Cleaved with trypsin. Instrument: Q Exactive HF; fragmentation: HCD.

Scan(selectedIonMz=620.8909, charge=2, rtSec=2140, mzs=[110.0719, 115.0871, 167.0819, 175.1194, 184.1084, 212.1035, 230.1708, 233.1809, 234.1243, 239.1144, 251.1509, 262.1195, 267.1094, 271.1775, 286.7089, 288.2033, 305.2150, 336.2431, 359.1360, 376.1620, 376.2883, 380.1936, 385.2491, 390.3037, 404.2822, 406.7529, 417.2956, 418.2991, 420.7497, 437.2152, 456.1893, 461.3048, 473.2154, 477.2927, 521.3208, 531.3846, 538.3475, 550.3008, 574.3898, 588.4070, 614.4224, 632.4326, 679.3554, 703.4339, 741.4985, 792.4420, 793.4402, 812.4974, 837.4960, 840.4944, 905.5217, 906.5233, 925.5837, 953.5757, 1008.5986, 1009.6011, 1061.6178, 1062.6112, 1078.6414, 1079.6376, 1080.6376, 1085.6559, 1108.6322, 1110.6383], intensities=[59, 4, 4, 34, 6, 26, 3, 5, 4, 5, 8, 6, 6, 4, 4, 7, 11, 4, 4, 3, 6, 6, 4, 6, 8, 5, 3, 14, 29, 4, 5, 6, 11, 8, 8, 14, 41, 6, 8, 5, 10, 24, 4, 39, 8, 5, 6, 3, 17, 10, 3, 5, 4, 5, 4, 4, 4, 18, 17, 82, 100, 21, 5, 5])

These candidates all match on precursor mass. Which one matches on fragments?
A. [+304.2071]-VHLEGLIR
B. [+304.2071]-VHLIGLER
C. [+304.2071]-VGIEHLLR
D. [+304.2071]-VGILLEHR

[+304.2071]-VGIEHLLR, option C.

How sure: confident, 99%
Peak annotations: 175.1194 is y1+ | 288.2033 is y2+ | 538.3475 is y4+ | 837.4960 is y7+ | 404.2822 is b1+ | 461.3048 is b2+ | 574.3898 is b3+ | 703.4339 is b4+ | 840.4944 is b5+ | 420.7497 is b5++ | 953.5757 is b6+ | 477.2927 is b6++ | 271.1775 is y2-NH3+ | 521.3208 is y4-NH3+ | 376.2883 is a1+ | 812.4974 is a5+ | 925.5837 is a6+ | 380.1936 is internal IEH | 437.2152 is internal GIEH | 110.0719 is imm H | 305.2150 is intact tag